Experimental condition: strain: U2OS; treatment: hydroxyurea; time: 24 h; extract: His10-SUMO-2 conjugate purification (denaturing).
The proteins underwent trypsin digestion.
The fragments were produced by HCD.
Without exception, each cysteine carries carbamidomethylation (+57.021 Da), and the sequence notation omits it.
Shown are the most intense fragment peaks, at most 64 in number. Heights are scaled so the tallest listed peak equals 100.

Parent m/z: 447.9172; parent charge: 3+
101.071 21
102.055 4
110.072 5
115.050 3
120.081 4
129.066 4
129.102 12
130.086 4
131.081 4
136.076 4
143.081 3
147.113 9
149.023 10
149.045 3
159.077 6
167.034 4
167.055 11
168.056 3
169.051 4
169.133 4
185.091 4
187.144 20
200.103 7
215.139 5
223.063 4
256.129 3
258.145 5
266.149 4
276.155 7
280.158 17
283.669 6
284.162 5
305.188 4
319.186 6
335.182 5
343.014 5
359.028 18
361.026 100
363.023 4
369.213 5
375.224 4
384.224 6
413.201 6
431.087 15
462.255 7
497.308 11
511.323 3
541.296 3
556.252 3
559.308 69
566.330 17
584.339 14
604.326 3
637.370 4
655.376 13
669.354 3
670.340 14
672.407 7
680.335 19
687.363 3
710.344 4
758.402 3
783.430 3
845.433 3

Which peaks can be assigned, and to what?
  147.113 y1 +K
  276.155 y2 +E
  375.224 y3 +V
  462.255 y4 +S
  559.308 y5 +P
  280.158 y5++
  687.363 y6 +Q
  758.402 y7 +A
  845.433 y8 +S
  384.224 b4
  497.308 b5 +L
  584.339 b6 +S
  655.376 b7 +A
  783.430 b8 +Q
  129.102 y1-H2O
  130.086 y1-NH3
  258.145 y2-H2O
  541.296 y5-H2O
  669.354 y6-H2O
  670.340 y6-NH3
  335.182 y6-H2O++
  566.330 b6-H2O
  283.669 b6-H2O++
  284.162 b6-NH3++
  637.370 b7-H2O
  319.186 b7-H2O++
  131.081 internal-TG-CO
  159.077 internal-TG
  185.091 internal-PS
  200.103 internal-AQ
  256.129 internal-TGP
  369.213 internal-TGPL
  413.201 internal-PSVE
  101.071 immonium Q
  102.055 immonium E

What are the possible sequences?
{"KTGPLSAQPSVEK": "confident"}

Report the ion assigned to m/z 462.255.
The peak at m/z 462.255 belongs to y4, i.e. the last 4 residues (SVEK), charge 1+.

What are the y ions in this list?
y1, y2, y3, y4, y5, y6, y7 and y8.